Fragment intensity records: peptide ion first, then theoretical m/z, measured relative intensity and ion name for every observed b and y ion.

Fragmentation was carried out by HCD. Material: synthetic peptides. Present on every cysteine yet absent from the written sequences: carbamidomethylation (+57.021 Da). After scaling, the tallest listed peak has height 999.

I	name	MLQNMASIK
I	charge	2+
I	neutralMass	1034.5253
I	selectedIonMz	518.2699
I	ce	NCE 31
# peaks
'147.113','903' [y1]
'245.132','449' [b2]
'260.197','203' [y2]
'347.229','511' [y3]
'373.190','100' [b3]
'418.266','392' [y4]
'452.750','129' [y8²⁺]
'487.233','31' [b4]
'549.307','201' [y5]
'618.274','29' [b5]
'663.349','793' [y6]
'689.311','26' [b6]
'791.408','999' [y7]
'904.492','289' [y8]

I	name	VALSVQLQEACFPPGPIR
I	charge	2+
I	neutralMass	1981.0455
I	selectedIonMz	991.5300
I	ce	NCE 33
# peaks
'171.113','318' [b2]
'175.119','999' [y1]
'284.197','162' [b3]
'288.203','101' [y2]
'371.229','203' [b4]
'442.277','175' [y4]
'470.297','653' [b5]
'539.330','190' [y5]
'636.383','998' [y6]
'783.451','195' [y7]
'943.482','248' [y8]
'1014.519','437' [y9]
'1143.562','501' [y10]
'1271.620','447' [y11]
'1384.704','458' [y12]
'1512.763','458' [y13]

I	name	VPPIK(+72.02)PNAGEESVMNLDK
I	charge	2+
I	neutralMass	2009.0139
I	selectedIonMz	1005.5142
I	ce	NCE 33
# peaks
'147.113','138' [y1]
'197.128','347' [b2]
'262.140','152' [y2]
'294.181','193' [b3]
'375.224','120' [y3]
'407.265','138' [b4]
'489.267','156' [y4]
'538.293','21' [b10²⁺]
'607.381','422' [b5]
'620.307','186' [y5]
'646.330','21' [b12²⁺]
'719.376','44' [y6]
'802.385','83' [y14²⁺]
'806.408','109' [y7]
'889.514','31' [b8]
'907.454','62' [y16²⁺]
'935.450','78' [y8]
'946.536','34' [b9]
'955.980','752' [y17²⁺]
'1064.493','29' [y9]
'1121.514','126' [y10]
'1192.551','132' [y11]
'1291.653','80' [b12]
'1306.594','58' [y12]
'1403.647','999' [y13]
'1603.763','116' [y14]
'1716.847','37' [y15]
'1813.900','221' [y16]

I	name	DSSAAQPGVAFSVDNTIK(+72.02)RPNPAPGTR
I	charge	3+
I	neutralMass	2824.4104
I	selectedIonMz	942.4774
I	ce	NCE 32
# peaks
'175.119','99' [y1]
'203.066','59' [b2]
'290.098','25' [b3]
'361.135','80' [b4]
'430.241','31' [y4]
'432.173','121' [b5]
'483.267','12' [y9²⁺]
'560.231','27' [b6]
'598.331','11' [y6]
'657.284','16' [b7]
'690.391','7' [y12²⁺]
'747.413','110' [y13²⁺]
'804.926','19' [y14²⁺]
'809.426','20' [y8]
'813.374','15' [b9]
'854.460','16' [y15²⁺]
'897.977','88' [y16²⁺]
'971.511','51' [y17²⁺]
'1007.029','56' [y18²⁺]
'1031.479','35' [b11]
'1056.563','14' [y19²⁺]
'1085.074','48' [y20²⁺]
'1118.511','7' [b12]
'1133.601','999' [y21²⁺]
'1165.644','6' [y10]
'1197.630','74' [y22²⁺]
'1233.148','35' [y23²⁺]
'1312.183','16' [y25²⁺]

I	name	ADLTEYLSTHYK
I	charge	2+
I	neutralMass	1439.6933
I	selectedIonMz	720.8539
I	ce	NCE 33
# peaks
'147.113','150' [y1]
'187.071','266' [b2]
'300.155','321' [b3]
'310.176','277' [y2]
'401.203','202' [b4]
'447.235','482' [y3]
'530.246','54' [b5]
'548.283','284' [y4]
'571.280','88' [y9²⁺]
'627.822','25' [y10²⁺]
'635.315','684' [y5]
'748.399','563' [y6]
'911.462','999' [y7]
'1040.505','657' [y8]
'1141.552','638' [y9]
'1254.636','89' [y10]

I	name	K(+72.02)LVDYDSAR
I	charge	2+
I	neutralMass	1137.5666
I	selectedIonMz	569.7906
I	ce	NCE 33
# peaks
'175.119','111' [y1]
'246.156','12' [y2]
'314.207','189' [b2]
'333.188','188' [y3]
'413.276','99' [b3]
'448.215','63' [y4]
'528.303','16' [b4]
'611.278','319' [y5]
'726.305','442' [y6]
'825.374','999' [y7]
'893.425','4' [b7]
'938.458','300' [y8]

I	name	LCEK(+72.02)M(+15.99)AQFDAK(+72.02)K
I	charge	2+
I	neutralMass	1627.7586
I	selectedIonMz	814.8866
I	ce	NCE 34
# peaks
'147.113','353' [y1]
'347.229','645' [y2]
'418.266','655' [y3]
'533.293','507' [y4]
'613.808','65' [y9²⁺]
'680.361','605' [y5]
'808.420','340' [y6]
'879.457','999' [y7]
'1026.492','565' [y8]
'1226.609','331' [y9]
'1355.651','287' [y10]

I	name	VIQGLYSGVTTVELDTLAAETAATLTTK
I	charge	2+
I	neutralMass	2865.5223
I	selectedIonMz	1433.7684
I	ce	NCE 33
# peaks
'147.113','94' [y1]
'213.160','196' [b2]
'248.160','180' [y2]
'341.218','224' [b3]
'349.208','397' [y3]
'398.240','999' [b4]
'462.292','300' [y4]
'511.324','369' [b5]
'563.340','540' [y5]
'634.377','494' [y6]
'674.387','150' [b6]
'705.414','358' [y7]
'761.419','65' [b7]
'806.462','582' [y8]
'818.441','188' [b8]
'874.470','40' [y17²⁺]
'917.509','259' [b9]
'935.504','442' [y9]
'1006.542','585' [y10]
'1018.557','58' [b10]
'1053.562','144' [y21²⁺]
'1077.579','667' [y11]
'1190.663','231' [y12]
'1291.710','343' [y13]
'1406.737','360' [y14]
'1519.821','270' [y15]
'1648.864','421' [y16]
'1747.932','170' [y17]
'1848.980','121' [y18]
'1932.032','39' [b19]
'1950.028','247' [y19]

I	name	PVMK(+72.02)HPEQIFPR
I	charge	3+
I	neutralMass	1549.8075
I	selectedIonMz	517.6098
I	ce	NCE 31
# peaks
'175.119','351' [y1]
'197.128','317' [b2]
'210.124','14' [y3²⁺]
'272.172','288' [y2]
'333.176','124' [b5²⁺]
'419.240','163' [y3]
'443.743','596' [y7²⁺]
'510.253','67' [b8²⁺]
'512.272','222' [y8²⁺]
'528.285','208' [b4]
'532.324','246' [y4]
'612.330','116' [y9²⁺]
'660.383','484' [y5]
'665.344','140' [b5]
'677.850','348' [y10²⁺]
'727.385','232' [y11²⁺]
'789.425','166' [y6]
'886.478','999' [y7]
'891.439','15' [b7]
'1019.498','24' [b8]
'1023.537','163' [y8]

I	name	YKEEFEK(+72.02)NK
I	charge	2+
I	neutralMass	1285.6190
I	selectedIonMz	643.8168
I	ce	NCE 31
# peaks
'147.113','194' [y1]
'261.156','264' [y2]
'292.166','448' [b2]
'421.208','166' [b3]
'461.272','308' [y3]
'550.251','86' [b4]
'562.285','465' [y8²⁺]
'590.314','114' [y4]
'697.319','44' [b5]
'737.383','254' [y5]
'826.362','34' [b6]
'866.425','384' [y6]
'995.468','999' [y7]
'1026.478','50' [b7]
'1123.563','63' [y8]

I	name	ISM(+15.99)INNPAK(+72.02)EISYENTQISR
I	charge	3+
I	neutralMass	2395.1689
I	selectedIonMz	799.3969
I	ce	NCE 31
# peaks
'175.119','333' [y1]
'201.123','181' [b2]
'262.151','446' [y2]
'348.159','209' [b3]
'375.235','144' [y3]
'424.217','27' [y7²⁺]
'461.243','75' [b4]
'503.294','124' [y4]
'529.271','86' [b9²⁺]
'575.286','112' [b5]
'593.792','71' [b10²⁺]
'604.341','84' [y5]
'689.329','363' [b6]
'718.384','419' [y6]
'786.381','35' [b7]
'805.905','29' [y13²⁺]
'847.427','429' [y7]
'857.419','242' [b8]
'896.925','20' [b15²⁺]
'911.453','19' [y15²⁺]
'968.474','20' [y16²⁺]
'1010.490','341' [y8]
'1011.478','243' [b17²⁺]
'1057.535','63' [b9]
'1097.522','999' [y9]
'1098.534','466' [y18²⁺]
'1111.536','23' [b19²⁺]
'1186.577','174' [b10]
'1210.606','185' [y10]
'1299.661','11' [b11]
'1339.649','105' [y11]
'1386.693','32' [b12]
'1539.765','25' [y12]
'1549.757','9' [b13]